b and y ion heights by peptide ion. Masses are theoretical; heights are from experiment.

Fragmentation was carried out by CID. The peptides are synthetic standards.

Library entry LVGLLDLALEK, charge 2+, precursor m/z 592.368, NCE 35
213.160 13 b2
270.181 10 b3
276.155 2 y2
383.265 12 b4
389.239 6 y3
460.277 6 y4
486.292 2 y9++
496.349 12 b5
535.826 4 y10++
573.361 5 y5
611.376 3 b6
688.388 29 y6
724.460 3 b7
795.497 6 b8
801.472 50 y7
908.582 3 b9
914.556 4 y8
971.577 100 y9
1037.624 3 b10
1070.646 2 y10

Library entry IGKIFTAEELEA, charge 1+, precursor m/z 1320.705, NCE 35
559.360 3 b5
660.408 6 b6
731.445 10 b7
860.488 13 b8
909.420 2 y8
989.530 32 b9
1102.614 67 b10
1150.599 4 y10
1207.620 1 y11
1231.657 100 b11

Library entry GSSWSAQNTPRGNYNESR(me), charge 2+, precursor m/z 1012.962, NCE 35
405.209 2 y3
418.172 3 b4
505.204 12 b5
519.252 9 y4
553.771 34 y9++
576.241 4 b6
604.294 13 y10++
615.286 11 b12++
661.316 10 y11++
672.308 8 b13++
682.315 26 y5
704.300 8 b7
725.345 12 y12++
760.864 40 y13++
796.358 19 y6
804.380 33 y14++
818.343 35 b8
853.380 69 y7
875.382 8 b16++
897.419 45 y15++
919.390 96 b9
940.935 48 y16++
984.451 53 y17++
1106.534 37 y9
1172.544 35 b11
1207.581 14 y10
1229.566 9 b12
1321.624 8 y11
1343.609 14 b13
1506.672 5 b14
1620.715 14 b15
1749.758 100 b16
1793.831 1 y15
1836.790 16 b17

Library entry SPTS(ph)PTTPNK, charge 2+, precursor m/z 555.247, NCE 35
185.092 9 b2
261.156 6 y2
286.140 5 b3
329.182 2 y6++
358.208 100 y3
453.138 11 b4
459.256 24 y4
463.205 22 y8++
511.731 33 y9++
560.304 4 y5
651.239 4 b6
657.357 80 y6
752.286 5 b7
824.355 13 y7
849.339 1 b8
925.403 20 y8
963.382 4 b9

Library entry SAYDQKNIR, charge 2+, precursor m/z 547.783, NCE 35
159.076 2 b2
175.119 5 y1
288.203 5 y2
322.140 6 b3
329.703 9 y5++
387.217 9 y6++
402.246 22 y3
437.167 11 b4
460.727 2 b8++
468.749 100 y7++
504.267 15 y8++
530.341 32 y4
565.225 2 b5
658.399 39 y5
693.320 2 b6
773.426 28 y6
807.363 3 b7
920.447 5 b8
936.490 12 y7

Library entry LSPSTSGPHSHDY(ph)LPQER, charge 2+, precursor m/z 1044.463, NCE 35
432.220 2 y3
529.273 56 y4
612.756 2 y9++
630.309 2 b7
642.357 20 y5
681.285 7 y10++
723.788 2 b13++
729.812 4 y11++
758.322 17 y12++
801.838 19 y13++
828.856 3 b15++
852.362 24 y14++
864.421 15 b9
885.387 49 y6
892.886 1 b16++
895.878 71 y15++
944.405 100 y16++
951.453 11 b10
987.921 25 y17++
1000.414 24 y7
1088.512 9 b11
1137.472 19 y8
1203.539 33 b12
1224.505 30 y9
1361.563 5 y10
1446.569 10 b13
1458.616 9 y11
1515.638 7 y12
1559.653 32 b14
1602.670 4 y13
1656.705 2 b15
1784.764 4 b16
1790.749 2 y15
1913.807 6 b17

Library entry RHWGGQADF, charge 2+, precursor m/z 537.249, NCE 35
166.086 3 y1
281.113 6 y2
294.167 16 b2
352.150 2 y3
361.678 14 b6++
397.196 17 b7++
454.710 100 b8++
480.247 16 b3
594.290 7 b5
722.348 11 b6
780.331 12 y7
793.385 12 b7
908.412 5 b8

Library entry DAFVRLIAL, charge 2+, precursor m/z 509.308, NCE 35
187.071 3 b2
203.139 43 y2
316.223 4 y3
334.140 12 b3
351.700 1 b6++
408.242 8 b7++
416.276 32 y7++
429.307 16 y4
433.208 10 b4
443.761 100 b8++
451.795 8 y8++
585.408 17 y5
589.309 5 b5
684.477 21 y6
702.393 6 b6
815.477 97 b7
831.545 11 y7
886.515 26 b8